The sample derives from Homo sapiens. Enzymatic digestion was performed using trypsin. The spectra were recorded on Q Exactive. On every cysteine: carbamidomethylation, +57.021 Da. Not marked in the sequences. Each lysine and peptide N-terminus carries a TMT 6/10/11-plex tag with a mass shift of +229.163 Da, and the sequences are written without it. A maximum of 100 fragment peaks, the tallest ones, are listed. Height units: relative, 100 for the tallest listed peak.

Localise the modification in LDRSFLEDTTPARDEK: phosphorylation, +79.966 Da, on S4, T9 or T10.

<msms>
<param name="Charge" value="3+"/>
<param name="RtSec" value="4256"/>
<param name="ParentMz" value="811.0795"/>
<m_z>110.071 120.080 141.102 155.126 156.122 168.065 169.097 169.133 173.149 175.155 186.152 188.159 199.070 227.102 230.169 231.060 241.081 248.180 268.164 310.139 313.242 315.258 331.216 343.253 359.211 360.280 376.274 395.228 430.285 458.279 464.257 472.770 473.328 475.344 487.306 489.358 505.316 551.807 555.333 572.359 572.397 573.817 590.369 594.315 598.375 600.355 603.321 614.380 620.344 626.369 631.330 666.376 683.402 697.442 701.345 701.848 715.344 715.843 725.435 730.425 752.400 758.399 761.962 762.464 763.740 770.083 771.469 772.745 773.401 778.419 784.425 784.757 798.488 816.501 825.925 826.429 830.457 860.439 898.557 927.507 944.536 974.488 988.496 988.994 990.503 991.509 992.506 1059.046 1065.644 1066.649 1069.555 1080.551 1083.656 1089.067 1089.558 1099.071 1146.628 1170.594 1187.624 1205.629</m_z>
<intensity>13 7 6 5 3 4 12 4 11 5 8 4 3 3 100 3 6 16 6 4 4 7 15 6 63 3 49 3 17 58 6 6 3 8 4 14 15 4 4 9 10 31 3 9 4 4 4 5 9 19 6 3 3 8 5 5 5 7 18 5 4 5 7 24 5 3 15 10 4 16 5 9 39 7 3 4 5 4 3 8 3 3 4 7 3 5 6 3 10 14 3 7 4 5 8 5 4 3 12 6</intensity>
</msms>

The modification must be on S4, not on T9, to fit y8++ at 573.817, y9++ at 631.330 and y8+ at 1146.628. The observation of y8++ at 573.817, y9++ at 631.330 and y8+ at 1146.628 is consistent with S4 and inconsistent with T10. The modification lies on S4, hence LDRS(+79.97)FLEDTTPARDEK.

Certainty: 0.99
Marked peaks: 120.080 [F immonium], 230.169 [tag ion], 315.258 [a1+], 343.253 [b1+], 376.274 [y1+], 430.285 [a2+], 458.279 [b2+], 464.257 [y6-NH3++], 472.770 [y6++], 487.306 [y2-H2O+], 505.316 [y2+], 573.817 [y8++], 594.315 [b8-H3PO4++], 603.321 [y3-NH3+], 614.380 [b3+], 620.344 [y3+], 631.330 [y9++], 683.402 [b4-H3PO4+], 752.400 [y11++], 778.419 [precursor-H3PO4+++], 825.925 [y12++], 826.429 [y12++ isotope], 860.439 [y13-H3PO4++], 927.507 [y6-NH3+], 944.536 [y6+], 1146.628 [y8+], 1187.624 [b8-H3PO4+]